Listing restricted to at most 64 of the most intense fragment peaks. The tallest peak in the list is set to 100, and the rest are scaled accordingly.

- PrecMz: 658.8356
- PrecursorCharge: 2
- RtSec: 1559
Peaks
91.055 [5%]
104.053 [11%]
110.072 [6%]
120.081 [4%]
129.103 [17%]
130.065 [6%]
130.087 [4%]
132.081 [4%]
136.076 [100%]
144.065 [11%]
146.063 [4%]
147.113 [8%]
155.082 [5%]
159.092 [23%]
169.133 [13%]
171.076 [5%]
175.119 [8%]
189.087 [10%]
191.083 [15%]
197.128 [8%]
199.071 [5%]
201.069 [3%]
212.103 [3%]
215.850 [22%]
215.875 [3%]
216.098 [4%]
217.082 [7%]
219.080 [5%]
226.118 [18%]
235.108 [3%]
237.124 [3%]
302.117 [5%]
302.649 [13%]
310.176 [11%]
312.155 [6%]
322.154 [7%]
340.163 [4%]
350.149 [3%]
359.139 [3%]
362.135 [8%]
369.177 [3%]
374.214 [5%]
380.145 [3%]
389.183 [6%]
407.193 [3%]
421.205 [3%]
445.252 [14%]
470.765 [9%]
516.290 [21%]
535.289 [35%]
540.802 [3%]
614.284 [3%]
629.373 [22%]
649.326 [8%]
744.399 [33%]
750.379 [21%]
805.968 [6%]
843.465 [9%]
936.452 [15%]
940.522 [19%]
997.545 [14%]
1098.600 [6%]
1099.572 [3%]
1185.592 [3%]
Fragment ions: 744.399: y7, 629.373: y6, 516.290: y5, 940.522: y9, 191.083: a2, 997.545: y10, 445.252: y4, 104.053: M immonium, 843.465: y8, 470.765: y9²⁺, 175.119: y1, 312.155: int PVD, 1098.600: y11, 302.117: b3-H2O, 219.080: b2, 374.214: y3, 369.177: int GPVD, 201.069: b2-H2O, 359.139: b4-H2O
Peptide call: MSTGPVDLAAAQR (0.99)
Mods: none; Theoretical neutral mass: 1315.6554 Da; Order not shown by the fragments: M1-S2, A11-Q12
Likely also present: DTYWTNPQYK/2 at m/z 658.30, with 147.113: y1, 217.082: b2, 310.176: y2, 380.145: b3, 535.289: y4, 649.326: y5, 750.379: y6, 936.452: y7

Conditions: Species sampled: Echinococcus multilocularis. The sample was digested using trypsin. Fragmentation type: HCD.